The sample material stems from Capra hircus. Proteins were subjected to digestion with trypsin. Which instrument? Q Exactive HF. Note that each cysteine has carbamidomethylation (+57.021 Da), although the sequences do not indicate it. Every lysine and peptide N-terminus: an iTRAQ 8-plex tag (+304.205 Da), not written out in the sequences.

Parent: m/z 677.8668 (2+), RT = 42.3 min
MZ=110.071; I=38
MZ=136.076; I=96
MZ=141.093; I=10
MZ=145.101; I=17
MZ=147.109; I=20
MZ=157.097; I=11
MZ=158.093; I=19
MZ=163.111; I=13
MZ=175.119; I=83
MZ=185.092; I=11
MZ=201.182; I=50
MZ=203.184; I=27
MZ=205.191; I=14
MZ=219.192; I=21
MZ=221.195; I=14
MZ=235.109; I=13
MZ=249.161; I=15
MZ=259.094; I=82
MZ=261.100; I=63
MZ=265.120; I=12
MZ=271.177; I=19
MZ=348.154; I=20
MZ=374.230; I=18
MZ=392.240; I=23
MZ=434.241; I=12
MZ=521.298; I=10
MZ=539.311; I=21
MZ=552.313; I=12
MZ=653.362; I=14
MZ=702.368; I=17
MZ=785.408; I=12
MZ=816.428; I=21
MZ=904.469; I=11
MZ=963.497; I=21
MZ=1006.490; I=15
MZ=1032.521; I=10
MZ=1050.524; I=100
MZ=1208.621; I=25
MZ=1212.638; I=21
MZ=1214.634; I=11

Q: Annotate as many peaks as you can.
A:
136.076,immonium Y
175.119,y1
392.240,b1
816.428,y6
539.311,b2
963.497,y7
271.177,y2-NH3
158.093,y1-NH3
702.368,b3
653.362,y5
434.241,y3-NH3
552.313,y4
785.408,b4-H2O
904.469,b5
521.298,b2-H2O

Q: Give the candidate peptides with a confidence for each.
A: {"SFYTTYLR": "99%"}

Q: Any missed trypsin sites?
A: No missed cleavages.